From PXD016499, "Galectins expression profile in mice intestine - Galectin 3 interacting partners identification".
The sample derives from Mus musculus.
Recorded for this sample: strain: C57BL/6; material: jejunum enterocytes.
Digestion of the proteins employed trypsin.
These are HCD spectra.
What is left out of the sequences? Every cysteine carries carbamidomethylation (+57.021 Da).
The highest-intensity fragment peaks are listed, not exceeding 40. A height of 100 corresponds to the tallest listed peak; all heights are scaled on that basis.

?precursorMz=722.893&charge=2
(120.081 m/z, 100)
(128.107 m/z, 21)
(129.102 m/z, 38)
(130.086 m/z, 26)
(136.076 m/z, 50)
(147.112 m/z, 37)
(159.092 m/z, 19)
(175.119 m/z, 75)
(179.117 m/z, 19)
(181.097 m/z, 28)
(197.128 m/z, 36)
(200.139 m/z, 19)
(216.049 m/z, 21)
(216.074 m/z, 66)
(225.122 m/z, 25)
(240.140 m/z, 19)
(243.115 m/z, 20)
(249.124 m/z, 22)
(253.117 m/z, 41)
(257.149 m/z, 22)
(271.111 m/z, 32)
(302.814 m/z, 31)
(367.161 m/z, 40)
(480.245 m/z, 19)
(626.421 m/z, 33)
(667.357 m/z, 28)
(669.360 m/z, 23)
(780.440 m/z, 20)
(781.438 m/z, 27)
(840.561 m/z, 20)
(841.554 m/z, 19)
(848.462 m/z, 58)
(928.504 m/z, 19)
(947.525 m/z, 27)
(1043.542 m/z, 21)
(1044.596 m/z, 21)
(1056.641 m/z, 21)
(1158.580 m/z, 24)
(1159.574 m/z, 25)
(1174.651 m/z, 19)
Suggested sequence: [Acetyl]-LDNLVAIFDINR
Assignment confidence: 0.75
Identified fragments:
(120.081 m/z, 100) Imm-F
(128.107 m/z, 21) a1
(129.102 m/z, 38) none
(130.086 m/z, 26) none
(136.076 m/z, 50) none
(147.112 m/z, 37) none
(159.092 m/z, 19) none
(175.119 m/z, 75) y1
(179.117 m/z, 19) none
(181.097 m/z, 28) none
(197.128 m/z, 36) none
(200.139 m/z, 19) none
(216.049 m/z, 21) none
(216.074 m/z, 66) none
(225.122 m/z, 25) none
(240.140 m/z, 19) none
(243.115 m/z, 20) none
(249.124 m/z, 22) none
(253.117 m/z, 41) b2-H2O
(257.149 m/z, 22) none
(271.111 m/z, 32) none
(302.814 m/z, 31) none
(367.161 m/z, 40) b3-H2O
(480.245 m/z, 19) b4-H2O
(626.421 m/z, 33) none
(667.357 m/z, 28) none
(669.360 m/z, 23) none
(780.440 m/z, 20) none
(781.438 m/z, 27) b7
(840.561 m/z, 20) none
(841.554 m/z, 19) none
(848.462 m/z, 58) y7
(928.504 m/z, 19) b8
(947.525 m/z, 27) y8
(1043.542 m/z, 21) b9
(1044.596 m/z, 21) none
(1056.641 m/z, 21) none
(1158.580 m/z, 24) none
(1159.574 m/z, 25) none
(1174.651 m/z, 19) y10